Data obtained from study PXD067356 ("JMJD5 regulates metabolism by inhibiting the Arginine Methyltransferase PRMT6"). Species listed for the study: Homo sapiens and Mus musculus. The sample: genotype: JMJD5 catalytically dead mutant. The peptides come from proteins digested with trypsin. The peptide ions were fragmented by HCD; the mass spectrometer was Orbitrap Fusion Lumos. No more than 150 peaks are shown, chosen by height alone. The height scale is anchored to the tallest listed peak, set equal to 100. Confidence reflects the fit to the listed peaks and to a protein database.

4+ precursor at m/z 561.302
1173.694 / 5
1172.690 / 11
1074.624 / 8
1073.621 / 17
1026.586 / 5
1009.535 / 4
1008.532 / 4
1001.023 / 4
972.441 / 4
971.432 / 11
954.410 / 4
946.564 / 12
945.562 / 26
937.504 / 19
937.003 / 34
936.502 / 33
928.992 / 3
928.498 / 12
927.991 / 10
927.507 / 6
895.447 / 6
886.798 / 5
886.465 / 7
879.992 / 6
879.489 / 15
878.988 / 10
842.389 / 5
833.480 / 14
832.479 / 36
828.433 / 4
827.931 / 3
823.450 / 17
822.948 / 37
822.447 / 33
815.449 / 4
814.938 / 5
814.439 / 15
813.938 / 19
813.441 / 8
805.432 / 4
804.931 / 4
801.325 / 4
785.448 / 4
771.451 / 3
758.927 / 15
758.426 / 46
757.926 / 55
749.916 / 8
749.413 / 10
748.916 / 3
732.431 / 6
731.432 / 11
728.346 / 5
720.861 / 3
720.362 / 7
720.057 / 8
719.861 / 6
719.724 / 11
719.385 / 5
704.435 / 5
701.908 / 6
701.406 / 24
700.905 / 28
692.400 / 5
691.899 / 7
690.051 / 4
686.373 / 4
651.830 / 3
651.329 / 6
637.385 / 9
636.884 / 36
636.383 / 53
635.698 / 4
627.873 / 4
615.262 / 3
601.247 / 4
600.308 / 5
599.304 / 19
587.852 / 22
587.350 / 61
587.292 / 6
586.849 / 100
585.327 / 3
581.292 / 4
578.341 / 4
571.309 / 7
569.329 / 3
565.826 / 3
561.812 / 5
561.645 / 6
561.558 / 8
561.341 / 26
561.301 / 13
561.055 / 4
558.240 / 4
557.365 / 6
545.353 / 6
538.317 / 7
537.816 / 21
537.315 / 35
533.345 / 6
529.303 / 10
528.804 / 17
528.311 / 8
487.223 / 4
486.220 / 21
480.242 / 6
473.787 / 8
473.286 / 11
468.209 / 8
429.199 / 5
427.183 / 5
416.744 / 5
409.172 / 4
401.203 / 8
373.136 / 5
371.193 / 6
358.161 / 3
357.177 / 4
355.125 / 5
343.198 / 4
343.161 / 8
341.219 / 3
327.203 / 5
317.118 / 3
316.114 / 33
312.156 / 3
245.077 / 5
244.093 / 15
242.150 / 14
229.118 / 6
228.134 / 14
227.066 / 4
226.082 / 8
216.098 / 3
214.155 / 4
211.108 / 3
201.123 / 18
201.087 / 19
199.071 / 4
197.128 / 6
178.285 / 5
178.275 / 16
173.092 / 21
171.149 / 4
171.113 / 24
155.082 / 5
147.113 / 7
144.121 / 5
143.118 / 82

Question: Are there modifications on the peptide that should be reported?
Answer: No modification to report.

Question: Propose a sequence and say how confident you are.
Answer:
1. GLAEDIENEVVQITWNRKK [99%]

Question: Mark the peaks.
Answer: y9^2+ at 586.849 | a2 at 143.118 | y9^2+ iso1 at 587.350 | y12^2+ at 757.926 | y10^2+ at 636.383 | y12^2+ iso1 at 758.426 | y13^2+ iso1 at 822.948 | y6 at 832.479 | y10^2+ iso1 at 636.884 | y8^2+ at 537.315 | y15^2+ iso1 at 937.003 | internal-AED at 316.114 | y15^2+ at 936.502 | y13^2+ at 822.447 | y11^2+ at 700.905 | y7 at 945.562 | y11^2+ iso1 at 701.406 | b2 at 171.113 | y9^2+ iso2 at 587.852 | internal-AE-CO at 173.092 | b5 at 486.220 | y8^2+ iso1 at 537.816 | internal-AE at 201.087 | b6 at 599.304 | y13-NH3^2+ at 813.938 | y15^2+ iso2 at 937.504 | internal-DI-CO at 201.123 | y8 at 1073.621 | y8-NH3^2+ at 528.804 | y13^2+ iso2 at 823.450 | y13-NH3^2+ iso1 at 814.439 | y12^2+ iso2 at 758.927 | y14^2+ iso1 at 879.489 | internal-EN at 244.093 | y6 iso1 at 833.480 | internal-VQ at 228.134 | b3 at 242.150 | precursor^4+ at 561.301 | y7 iso1 at 946.564 | y15-NH3^2+ iso1 at 928.498 | y7^2+ at 473.286 | b9 at 971.432 | y9 at 1172.690 | y5 at 731.432 | y12-NH3^2+ at 749.413 | y14^2+ at 878.988 | y8-NH3^2+ iso1 at 529.303 | y15-NH3^2+ at 927.991 | y10^2+ iso2 at 637.385 | b5-H2O at 468.209 | internal-EN-H2O at 226.082 | y7^2+ iso1 at 473.787 | y12-NH3^2+ iso1 at 749.916 | y8 iso1 at 1074.624 | internal-NEV at 343.161 | y13-H2O^2+ at 813.441 | y8-H2O^2+ at 528.311 | y1 at 147.113 | y8^2+ iso2 at 538.317 | y11-H2O^2+ at 691.899 | a6 at 571.309 | y14^2+ iso2 at 879.992 | internal-DI at 229.118 | y4 at 545.353 | b4 at 371.193 | y11^2+ iso2 at 701.908 | y5 iso1 at 732.431 | b7 at 728.346 | internal-ED at 245.077 | y11-H2O^2+ iso1 at 692.400 | internal-LAED at 429.199 | y9 iso1 at 1173.694 | y6^2+ at 416.744 | y13-NH3^2+ iso2 at 814.938 | internal-ENE at 373.136 | b8 at 842.389 | internal-VVQ at 327.203 | a2 iso1 at 144.121 | internal-ENE-H2O at 355.125 | b6 iso1 at 600.308 | b9-NH3 at 954.410 | b9 iso1 at 972.441 | internal-ED-H2O at 227.066 | b6-H2O at 581.292 | y9-NH3^2+ at 578.341 | y16^2+ at 1001.023 | a4 at 343.198 | y10-NH3^2+ at 627.873 | b5 iso1 at 487.223 | internal-IEN at 357.177 | a3 at 214.155 | y12-H2O^2+ at 748.916 | y15-NH3^2+ iso2 at 928.992 | internal-AED iso1 at 317.118 | internal-EN-CO at 216.098 | internal-WNRK at 585.327 | internal-EDI at 358.161 | internal-VQI at 341.219

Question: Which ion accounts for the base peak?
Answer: That peak, m/z 586.849, is y9^2+: the last 9 residues (VQITWNRKK), charge 2+.